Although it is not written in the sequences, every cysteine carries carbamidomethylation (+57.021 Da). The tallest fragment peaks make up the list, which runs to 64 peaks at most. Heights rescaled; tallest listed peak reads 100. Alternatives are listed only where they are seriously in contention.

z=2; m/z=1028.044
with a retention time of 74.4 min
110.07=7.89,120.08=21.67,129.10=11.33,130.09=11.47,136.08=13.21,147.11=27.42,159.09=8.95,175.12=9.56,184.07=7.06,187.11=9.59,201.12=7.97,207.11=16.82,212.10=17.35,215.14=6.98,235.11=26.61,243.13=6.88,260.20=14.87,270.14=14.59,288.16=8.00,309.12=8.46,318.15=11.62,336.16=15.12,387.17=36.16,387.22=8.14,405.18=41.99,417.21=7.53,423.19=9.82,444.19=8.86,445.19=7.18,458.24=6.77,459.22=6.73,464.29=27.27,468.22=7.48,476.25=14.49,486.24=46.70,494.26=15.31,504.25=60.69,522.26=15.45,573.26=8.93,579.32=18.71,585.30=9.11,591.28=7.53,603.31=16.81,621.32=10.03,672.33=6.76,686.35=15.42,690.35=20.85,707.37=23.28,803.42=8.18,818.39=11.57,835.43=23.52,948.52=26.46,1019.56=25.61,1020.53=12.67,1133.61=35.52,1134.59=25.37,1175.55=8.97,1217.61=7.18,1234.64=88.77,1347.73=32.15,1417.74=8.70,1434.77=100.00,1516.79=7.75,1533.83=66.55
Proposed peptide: SFTSVVSITNALQQDGFIK, probability 0.99
Modifications: none
Calculated monoisotopic mass: 2054.0684 Da
Cleavages seen: 16 of 18
Protein: Uncharacterized protein LOC405880 (tm6sf2a, A0A8N1TQE5)
Protein positions: 71-89
Organism: Danio rerio
Termini: one end was not made by the enzyme
Order not fixed by the main ion series: S1-F2, G16-F17
Peak assignments: imm F = 120.08; y1-H2O = 129.10; y1-NH3 = 130.09; y1 = 147.11; int. SV = 187.11; int. SI = 201.12; a2 = 207.11; int. IT = 215.14; b2 = 235.11; y2 = 260.20; int. TSV-H2O = 270.14; int. TSV = 288.16; b3-H2O = 318.15; b3 = 336.16; int. TSVV = 387.22; b4-H2O = 405.18; b4 = 423.19; y4 = 464.29; a5 = 494.26; b5-H2O = 504.25; b5 = 522.26; y5 = 579.32; b6-H2O = 603.31; b6 = 621.32; b7-H2O = 690.35; y6 = 707.37; y7 = 835.43; y8 = 948.52; y9 = 1019.56; y10 = 1133.61; y11-NH3 = 1217.61; y11 = 1234.64; y12 = 1347.73; y13-NH3 = 1417.74; y13 = 1434.77; y14-NH3 = 1516.79; y14 = 1533.83

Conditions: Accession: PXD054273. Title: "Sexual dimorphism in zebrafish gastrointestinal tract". The sample material stems from Danio rerio. Sample conditions: material: gastrointestinal tract. The protease here was trypsin. MS instrument: Q Exactive HF | fragmentation: HCD.